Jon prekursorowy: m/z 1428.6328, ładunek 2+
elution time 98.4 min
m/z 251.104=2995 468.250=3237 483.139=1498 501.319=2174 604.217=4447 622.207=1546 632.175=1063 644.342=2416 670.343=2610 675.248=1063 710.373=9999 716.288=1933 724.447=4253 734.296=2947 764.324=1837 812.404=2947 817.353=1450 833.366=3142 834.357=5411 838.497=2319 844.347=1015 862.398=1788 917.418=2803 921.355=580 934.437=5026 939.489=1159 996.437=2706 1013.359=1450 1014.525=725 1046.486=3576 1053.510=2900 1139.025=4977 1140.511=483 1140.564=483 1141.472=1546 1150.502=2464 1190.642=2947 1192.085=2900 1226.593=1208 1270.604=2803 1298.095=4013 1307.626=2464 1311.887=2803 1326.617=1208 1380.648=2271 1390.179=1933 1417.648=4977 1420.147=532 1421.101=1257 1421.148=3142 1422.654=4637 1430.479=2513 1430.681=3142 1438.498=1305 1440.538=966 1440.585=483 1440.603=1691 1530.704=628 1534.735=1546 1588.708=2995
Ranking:
1) FDENDVITC(+71.04)FANFESDEVELSYAK | 85%
Error: +0.9 ppm | Share of listed intensity explained: 15% | Cleavages seen: 7 of 23 | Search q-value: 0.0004 | Protein's organism: Homo sapiens | Measured neutral mass: 2855.251 Da
Fragment matches: y4 = 468.250, y6 = 710.373, b7 = 833.366, y9 = 1053.510, y10 = 1140.564, b12 = 1440.603, y13 = 1530.704

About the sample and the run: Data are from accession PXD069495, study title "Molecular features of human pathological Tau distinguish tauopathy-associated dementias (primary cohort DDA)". Species sampled: Homo sapiens. Cleavage enzyme: trypsin. Tandem mass spectra were obtained on timsTOF Pro.